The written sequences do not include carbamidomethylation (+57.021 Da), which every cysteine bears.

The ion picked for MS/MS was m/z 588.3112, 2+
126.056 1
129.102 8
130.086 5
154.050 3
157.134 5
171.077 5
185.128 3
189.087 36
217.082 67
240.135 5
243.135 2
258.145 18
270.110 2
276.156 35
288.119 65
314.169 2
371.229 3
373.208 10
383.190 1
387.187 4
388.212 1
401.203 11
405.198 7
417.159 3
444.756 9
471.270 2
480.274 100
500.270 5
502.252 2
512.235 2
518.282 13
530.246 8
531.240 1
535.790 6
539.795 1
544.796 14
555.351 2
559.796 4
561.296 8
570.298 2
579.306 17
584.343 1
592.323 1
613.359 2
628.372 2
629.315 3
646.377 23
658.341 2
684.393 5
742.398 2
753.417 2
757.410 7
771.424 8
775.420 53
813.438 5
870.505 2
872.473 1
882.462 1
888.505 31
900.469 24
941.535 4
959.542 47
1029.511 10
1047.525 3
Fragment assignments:
276.156: y2 +EK
405.198: y3 +E
518.282: y4 +L
646.377: y5 +K
775.420: y6 +E
388.212: y6(2+)
888.505: y7 +I
444.756: y7(2+)
959.542: y8 +A
480.274: y8(2+)
544.796: y9(2+) +E
217.082: b2 +SE
288.119: b3 +A
401.203: b4 +I
530.246: b5 +E
658.341: b6 +K
771.424: b7 +L
900.469: b8 +E
1029.511: b9 +E
129.102: y1-H2O
130.086: y1-NH3
258.145: y2-H2O
387.187: y3-H2O
500.270: y4-H2O
628.372: y5-H2O
757.410: y6-H2O
941.535: y8-H2O
471.270: y8-H2O(2+)
535.790: y9-H2O(2+)
270.110: b3-H2O
383.190: b4-H2O
512.235: b5-H2O
753.417: b7-H2O
882.462: b8-H2O
189.087: a2
373.208: a4
502.252: a5
872.473: a8
579.306: p-H2O(2+)
157.134: internal AI-CO
185.128: internal AI
243.135: internal IE
314.169: internal EAI
371.229: internal IEK
Peptide matches:
- SEAIEKLEEK, 99%
Chemical formula: C50H86N12O20; Theoretical neutral mass: 1174.6081 Da; Backbone bonds with an ion: 9 of 9; Measured neutral mass: 1174.608 Da

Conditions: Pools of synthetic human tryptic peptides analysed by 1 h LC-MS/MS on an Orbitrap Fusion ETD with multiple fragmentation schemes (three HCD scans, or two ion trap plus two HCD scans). The sample: run type: standard. Peptides were fragmented with HCD. Sample: chemically synthesised peptides.